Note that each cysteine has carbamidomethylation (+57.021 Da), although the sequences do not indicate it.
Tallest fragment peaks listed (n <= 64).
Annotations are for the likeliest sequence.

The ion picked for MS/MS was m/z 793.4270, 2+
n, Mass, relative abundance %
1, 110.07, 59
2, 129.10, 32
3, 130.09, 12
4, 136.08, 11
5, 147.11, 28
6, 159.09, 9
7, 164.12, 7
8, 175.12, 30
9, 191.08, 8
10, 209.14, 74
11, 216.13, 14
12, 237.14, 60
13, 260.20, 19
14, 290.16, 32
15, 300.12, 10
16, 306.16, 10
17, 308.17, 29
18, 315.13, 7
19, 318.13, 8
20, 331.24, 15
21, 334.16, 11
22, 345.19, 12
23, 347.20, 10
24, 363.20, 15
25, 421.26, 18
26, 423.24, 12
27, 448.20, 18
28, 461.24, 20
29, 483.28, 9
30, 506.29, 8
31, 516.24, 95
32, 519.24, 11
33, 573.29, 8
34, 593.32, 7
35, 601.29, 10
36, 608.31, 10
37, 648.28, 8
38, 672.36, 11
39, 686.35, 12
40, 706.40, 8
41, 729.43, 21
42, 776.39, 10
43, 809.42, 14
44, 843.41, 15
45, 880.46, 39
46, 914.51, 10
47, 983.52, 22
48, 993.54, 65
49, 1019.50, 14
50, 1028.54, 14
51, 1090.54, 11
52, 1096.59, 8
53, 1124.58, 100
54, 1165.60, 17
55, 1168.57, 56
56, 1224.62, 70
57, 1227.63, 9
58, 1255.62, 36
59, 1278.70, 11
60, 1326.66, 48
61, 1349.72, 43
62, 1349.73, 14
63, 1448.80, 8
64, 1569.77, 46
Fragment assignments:
mz,ion
110.07,H immonium
129.10,y1-H2O
130.09,y1-NH3
147.11,y1
209.14,a2
237.14,b2
260.20,y2
290.16,b3-H2O
308.17,b3
331.24,y3
421.26,b4
593.32,y5
672.36,b6
706.40,y6
809.42,b7
880.46,b8
993.54,b9
1028.54,y9
1096.59,a10
1124.58,b10
1165.60,y10
1227.63,a11
1255.62,b11
1326.66,b12
1349.72,y12
1448.80,y13
Best match: HVAIHNHALMMALK, probability 99%
Mods: none
Molecular formula: C70H116N22O16S2
Mass error: +0.8 ppm
Matched intensity: 54%
Backbone bonds with an ion: 13 of 13
Protein: Large ribosomal subunit protein bL25 (rplY, A0ABY3Z4S0)
Organism: Streptomyces rimosus
Order not shown by the fragments: none

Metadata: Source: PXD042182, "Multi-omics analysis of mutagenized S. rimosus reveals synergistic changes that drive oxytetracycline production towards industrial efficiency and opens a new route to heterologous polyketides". Sample source (organism): Streptomyces rimosus subsp. rimosus. Cleaved with trypsin. Acquisition instrument: Q Exactive HF. Peaks come from MaxQuant's processed lists, in which most multiply charged fragments are given as 1+.